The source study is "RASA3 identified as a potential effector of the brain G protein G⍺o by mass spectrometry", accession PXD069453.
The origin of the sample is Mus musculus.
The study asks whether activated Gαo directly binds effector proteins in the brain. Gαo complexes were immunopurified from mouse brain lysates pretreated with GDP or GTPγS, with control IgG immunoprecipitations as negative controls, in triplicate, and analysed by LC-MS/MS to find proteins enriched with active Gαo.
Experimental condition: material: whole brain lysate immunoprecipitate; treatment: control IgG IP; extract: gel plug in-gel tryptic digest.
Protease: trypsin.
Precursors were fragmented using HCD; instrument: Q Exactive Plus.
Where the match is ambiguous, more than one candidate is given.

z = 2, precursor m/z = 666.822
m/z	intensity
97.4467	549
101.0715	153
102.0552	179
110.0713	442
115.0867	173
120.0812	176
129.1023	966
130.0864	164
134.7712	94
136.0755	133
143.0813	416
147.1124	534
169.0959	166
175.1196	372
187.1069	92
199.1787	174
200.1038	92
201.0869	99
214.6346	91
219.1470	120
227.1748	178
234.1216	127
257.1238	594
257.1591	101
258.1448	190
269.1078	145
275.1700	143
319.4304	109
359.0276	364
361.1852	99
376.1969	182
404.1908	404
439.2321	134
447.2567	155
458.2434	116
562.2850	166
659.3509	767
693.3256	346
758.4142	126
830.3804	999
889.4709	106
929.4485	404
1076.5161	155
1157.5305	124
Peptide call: AANFVHMDTAQK
ID confidence: 99%
Could also be: n/a
Modified residues: none
Molecular formula: C57H89N17O18S
Calculated mass: 1331.6292 Da
Matched intensity: 63%
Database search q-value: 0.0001
From protein: Calcium/calmodulin-dependent protein kinase type IV (Camk4, P08414)
Position in protein: 300-311
Species: Mus musculus
Residues the ladder does not order: T9-A10
What each peak is:
97.4467	549	unknown
101.0715	153	imm Q
102.0552	179	unknown
110.0713	442	imm H
115.0867	173	a2
120.0812	176	imm F
129.1023	966	y1-H2O
130.0864	164	y1-NH3
134.7712	94	unknown
136.0755	133	unknown
143.0813	416	b2
147.1124	534	y1
169.0959	166	unknown
175.1196	372	unknown
187.1069	92	unknown
199.1787	174	unknown
200.1038	92	internal-AQ
201.0869	99	unknown
214.6346	91	unknown
219.1470	120	unknown
227.1748	178	unknown
234.1216	127	unknown
257.1238	594	b3
257.1591	101	y2-H2O
258.1448	190	y2-NH3
269.1078	145	internal-HM
275.1700	143	y2
319.4304	109	unknown
359.0276	364	unknown
361.1852	99	internal-NFV
376.1969	182	a4
404.1908	404	b4
439.2321	134	unknown
447.2567	155	y4
458.2434	116	unknown
562.2850	166	y5
659.3509	767	unknown
693.3256	346	y6
758.4142	126	unknown
830.3804	999	y7
889.4709	106	unknown
929.4485	404	y8
1076.5161	155	y9
1157.5305	124	unknown